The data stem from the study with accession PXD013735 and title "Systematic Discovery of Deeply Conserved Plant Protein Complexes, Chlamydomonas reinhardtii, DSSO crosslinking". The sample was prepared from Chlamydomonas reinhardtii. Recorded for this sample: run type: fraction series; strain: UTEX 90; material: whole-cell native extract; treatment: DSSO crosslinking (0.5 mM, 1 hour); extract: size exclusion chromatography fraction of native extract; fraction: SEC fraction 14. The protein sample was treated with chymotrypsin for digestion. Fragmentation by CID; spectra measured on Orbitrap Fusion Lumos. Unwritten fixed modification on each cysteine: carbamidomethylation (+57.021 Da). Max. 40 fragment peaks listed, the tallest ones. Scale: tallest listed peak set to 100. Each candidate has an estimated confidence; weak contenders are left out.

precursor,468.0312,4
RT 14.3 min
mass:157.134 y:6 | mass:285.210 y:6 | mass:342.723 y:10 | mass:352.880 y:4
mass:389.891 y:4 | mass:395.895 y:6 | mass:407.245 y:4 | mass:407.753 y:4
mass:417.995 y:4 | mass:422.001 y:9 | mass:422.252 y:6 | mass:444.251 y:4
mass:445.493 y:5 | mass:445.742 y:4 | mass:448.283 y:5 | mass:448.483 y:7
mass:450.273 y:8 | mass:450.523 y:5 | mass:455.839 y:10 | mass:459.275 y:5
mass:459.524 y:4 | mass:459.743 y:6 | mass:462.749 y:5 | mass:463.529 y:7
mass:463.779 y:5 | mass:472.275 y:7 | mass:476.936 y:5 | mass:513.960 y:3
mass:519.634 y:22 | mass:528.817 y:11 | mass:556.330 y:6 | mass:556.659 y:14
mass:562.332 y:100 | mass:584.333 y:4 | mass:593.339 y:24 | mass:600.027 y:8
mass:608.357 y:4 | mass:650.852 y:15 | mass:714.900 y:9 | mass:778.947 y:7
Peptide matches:
#1 AIKKKDEIERVAKANR - confident
Mods: none | Theoretical neutral mass: 1868.0956 Da | Precursor mass error: +0.1 ppm | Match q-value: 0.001 | Taxon: Chlamydomonas reinhardtii | Order not fixed by the main ion series: R10-R16
Labelled peaks:
ion	m/z
a2	157.134
b5++	285.210
b6++	342.723
y9+++	352.880
y10+++	395.895
b7++	407.245
y7++	407.753
y14++++	422.001
y14++++ iso1	422.252
y15++++	450.273
y15++++ iso1	450.523
precursor-H2O++++	463.529
precursor-H2O++++ iso1	463.779
y8++	472.275
y12+++	476.936
y13+++	519.634
y9++	528.817
y14+++	562.332
y10-H2O++	584.333
y10++	593.339
y15+++	600.027
y11++	650.852
y12++	714.900
y13++	778.947